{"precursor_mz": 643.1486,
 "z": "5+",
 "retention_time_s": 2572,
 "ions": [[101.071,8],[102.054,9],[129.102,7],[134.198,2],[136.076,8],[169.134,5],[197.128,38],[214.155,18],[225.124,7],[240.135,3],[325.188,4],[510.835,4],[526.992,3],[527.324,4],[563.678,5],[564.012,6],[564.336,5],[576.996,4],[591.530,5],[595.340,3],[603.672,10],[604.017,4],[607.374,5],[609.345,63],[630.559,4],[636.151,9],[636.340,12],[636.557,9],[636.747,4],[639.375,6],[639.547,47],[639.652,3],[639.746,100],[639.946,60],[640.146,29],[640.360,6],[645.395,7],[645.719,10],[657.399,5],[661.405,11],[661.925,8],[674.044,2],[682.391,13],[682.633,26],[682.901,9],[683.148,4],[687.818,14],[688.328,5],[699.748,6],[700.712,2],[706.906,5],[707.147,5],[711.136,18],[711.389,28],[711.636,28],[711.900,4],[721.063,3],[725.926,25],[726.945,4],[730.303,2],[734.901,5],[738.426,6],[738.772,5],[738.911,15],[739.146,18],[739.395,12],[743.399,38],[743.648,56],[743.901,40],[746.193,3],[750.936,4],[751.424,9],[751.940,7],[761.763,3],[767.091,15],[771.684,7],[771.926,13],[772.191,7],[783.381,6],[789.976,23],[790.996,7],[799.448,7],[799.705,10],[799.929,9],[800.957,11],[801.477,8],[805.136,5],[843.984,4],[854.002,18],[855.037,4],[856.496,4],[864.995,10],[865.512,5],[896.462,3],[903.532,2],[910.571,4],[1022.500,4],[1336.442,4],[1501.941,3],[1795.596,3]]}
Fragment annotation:
101.07	a1
102.05	imm. E
136.08	imm. Y
214.16	a2
225.12	b2-NH3
510.84	y9++
526.99	y14+++
527.32	y14+++ 13C
607.37	y16+++
639.55	prec-H2O^5
639.75	prec-NH3^5
639.95	prec-NH3^5 13C
640.15	prec-NH3^5 13C2
661.41	y12++
687.82	b12-H2O++
699.75	y18+++
725.93	y13++
767.09	y20+++
789.98	y14++
854.00	y15++
896.46	b8-NH3
Putative IDs: {"QLEDGRTLSDYNIQKESTLHLVLRLRGG": "90%"}
Modified residues: none
Elemental formula: C138H231N43O45
Calculated mass: 3210.7109 Da
Precursor neutral mass: 3210.707 Da
Residues whose order the peaks leave open: Q1-L8, S9-D10, Y11-N12, S17-L19, H20-G28

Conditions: The sample was taken from Homo sapiens. Fragmentation technique: HCD.